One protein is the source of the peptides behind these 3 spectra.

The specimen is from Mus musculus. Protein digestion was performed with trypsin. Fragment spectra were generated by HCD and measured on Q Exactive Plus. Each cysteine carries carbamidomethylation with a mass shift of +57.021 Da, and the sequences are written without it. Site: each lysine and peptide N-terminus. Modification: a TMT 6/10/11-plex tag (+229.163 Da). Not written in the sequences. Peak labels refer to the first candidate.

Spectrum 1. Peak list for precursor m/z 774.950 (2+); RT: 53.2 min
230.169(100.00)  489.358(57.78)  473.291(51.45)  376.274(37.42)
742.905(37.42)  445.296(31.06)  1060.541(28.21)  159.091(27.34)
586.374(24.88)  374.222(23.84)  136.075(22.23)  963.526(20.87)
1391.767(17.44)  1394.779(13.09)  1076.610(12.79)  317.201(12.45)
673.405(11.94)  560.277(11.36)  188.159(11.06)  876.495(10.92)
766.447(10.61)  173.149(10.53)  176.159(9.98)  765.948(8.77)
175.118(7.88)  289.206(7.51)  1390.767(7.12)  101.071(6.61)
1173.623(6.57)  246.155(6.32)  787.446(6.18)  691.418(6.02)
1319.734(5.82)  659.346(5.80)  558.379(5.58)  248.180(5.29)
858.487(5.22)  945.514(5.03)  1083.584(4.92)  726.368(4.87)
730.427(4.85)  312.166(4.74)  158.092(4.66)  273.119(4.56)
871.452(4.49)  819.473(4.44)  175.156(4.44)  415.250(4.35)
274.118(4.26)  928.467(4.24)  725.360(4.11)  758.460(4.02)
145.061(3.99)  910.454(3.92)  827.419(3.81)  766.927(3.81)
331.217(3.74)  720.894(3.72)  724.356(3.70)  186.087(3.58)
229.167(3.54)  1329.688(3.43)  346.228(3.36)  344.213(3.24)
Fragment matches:
cleaved tag	230.169
y2	489.358
b3	473.291
y1	376.274
a3	445.296
b10	1060.541
b4	586.374
b2	374.222
y8	963.526
y9	1076.610
b1	317.201
b5	673.405
y7	876.495
p-H2O^2 iso1	766.447
p-H2O^2	765.948
a1	289.206
b11	1173.623
b7	787.446
y4	691.418
a4	558.379
b8	858.487
b9	945.514
b6	730.427
int. SGGA	273.119
y6	819.473
int. SG	145.061
int. GGA	186.087
a2	346.228
Top hit: SGVISGGASDLK
Match probability: 99%
Alternative assignments: none found

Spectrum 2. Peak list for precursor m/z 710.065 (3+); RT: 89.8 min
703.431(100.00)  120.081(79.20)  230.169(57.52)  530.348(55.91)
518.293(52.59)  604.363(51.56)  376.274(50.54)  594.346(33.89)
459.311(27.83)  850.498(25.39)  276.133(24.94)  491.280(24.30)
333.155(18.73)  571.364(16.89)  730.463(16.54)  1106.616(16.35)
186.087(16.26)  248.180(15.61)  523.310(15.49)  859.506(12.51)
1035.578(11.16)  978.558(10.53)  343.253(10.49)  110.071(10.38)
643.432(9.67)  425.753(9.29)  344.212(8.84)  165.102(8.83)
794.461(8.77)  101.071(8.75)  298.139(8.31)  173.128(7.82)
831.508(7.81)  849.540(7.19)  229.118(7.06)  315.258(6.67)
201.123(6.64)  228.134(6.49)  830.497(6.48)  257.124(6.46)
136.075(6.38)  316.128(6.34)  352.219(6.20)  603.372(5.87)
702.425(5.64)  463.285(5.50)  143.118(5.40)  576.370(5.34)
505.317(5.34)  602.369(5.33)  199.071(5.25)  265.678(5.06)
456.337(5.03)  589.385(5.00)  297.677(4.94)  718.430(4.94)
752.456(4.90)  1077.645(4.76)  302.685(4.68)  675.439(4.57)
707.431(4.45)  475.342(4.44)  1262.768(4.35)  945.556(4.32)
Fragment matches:
b4	703.431
immonium F	120.081
cleaved tag	230.169
y3-CH4SO	530.348
b3	604.363
y1	376.274
y3	594.346
y2-CH4SO	459.311
b5	850.498
int. FQ	276.133
b2	491.280
int. FQG	333.155
y5-CH4SO	730.463
b8	1106.616
int. QG	186.087
y2	523.310
y6-CH4SO	859.506
b7	1035.578
b6	978.558
y4-CH4SO	643.432
b1	344.212
y5	794.461
immonium Q	101.071
int. SI-CO	173.128
int. VE	229.118
int. SI	201.123
int. GAV	228.134
int. QGA	257.124
a2	463.285
a3	576.370
y3-CH4SO^2	265.678
y3^2	297.677
a4	675.439
y4	707.431
Top hit: NFLVFQGAVESIAM(ox)K
Match probability: 99%
Alternative assignments: none found

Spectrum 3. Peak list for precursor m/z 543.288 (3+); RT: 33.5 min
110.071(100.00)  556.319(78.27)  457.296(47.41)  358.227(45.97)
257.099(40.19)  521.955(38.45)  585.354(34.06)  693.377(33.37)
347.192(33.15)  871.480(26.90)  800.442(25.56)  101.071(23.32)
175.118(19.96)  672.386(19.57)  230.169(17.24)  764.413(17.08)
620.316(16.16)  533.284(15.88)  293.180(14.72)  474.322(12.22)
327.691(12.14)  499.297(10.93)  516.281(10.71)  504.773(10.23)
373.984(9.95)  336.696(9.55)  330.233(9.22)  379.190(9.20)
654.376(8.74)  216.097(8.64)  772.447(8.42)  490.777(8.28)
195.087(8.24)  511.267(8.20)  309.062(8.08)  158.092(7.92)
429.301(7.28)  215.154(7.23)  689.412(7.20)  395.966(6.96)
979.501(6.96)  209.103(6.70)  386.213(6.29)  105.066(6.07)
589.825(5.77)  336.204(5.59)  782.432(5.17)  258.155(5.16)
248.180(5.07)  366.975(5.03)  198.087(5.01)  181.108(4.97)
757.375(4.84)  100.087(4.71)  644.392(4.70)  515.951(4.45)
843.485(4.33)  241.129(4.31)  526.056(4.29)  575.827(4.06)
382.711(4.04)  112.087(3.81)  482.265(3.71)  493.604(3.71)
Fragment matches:
immonium H	110.071
y5-CH4SO	556.319
b2	457.296
b1	358.227
p-CH4SO^3	521.955
b3	585.354
y6-CH4SO	693.377
y6-CH4SO^2	347.192
b6	871.480
b5	800.442
immonium Q	101.071
y1	175.118
b4	672.386
cleaved tag	230.169
y7-CH4SO	764.413
y5	620.316
b8^2	533.284
y4-CH4SO	499.297
b7^2	504.773
a1	330.233
y6^2	379.190
b4-H2O	654.376
int. QS	216.097
a5	772.447
int. HG	195.087
y1-NH3	158.092
a2	429.301
y9-CH4SO	979.501
int. AH	209.103
y3-CH4SO	386.213
b9^2	589.825
b5-H2O	782.432
y2-CH4SO	258.155
int. QS-H2O	198.087
int. AH-CO	181.108
y6	757.375
a4	644.392
a6	843.485
immonium R-NH3	112.087
Top hit: QVQSQAHGLQM(ox)R
Match probability: 99%
Alternative assignments: none found

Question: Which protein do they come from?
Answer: Structural maintenance of chromosomes protein 1A (Smc1a, Q9CU62).

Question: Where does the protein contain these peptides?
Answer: NFLVFQGAVESIAMK (132-146), SGVISGGASDLK (649-660), QVQSQAHGLQMR (700-711).

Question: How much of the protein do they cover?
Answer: The peptides include 39 of the 1233 residues of the protein (3%).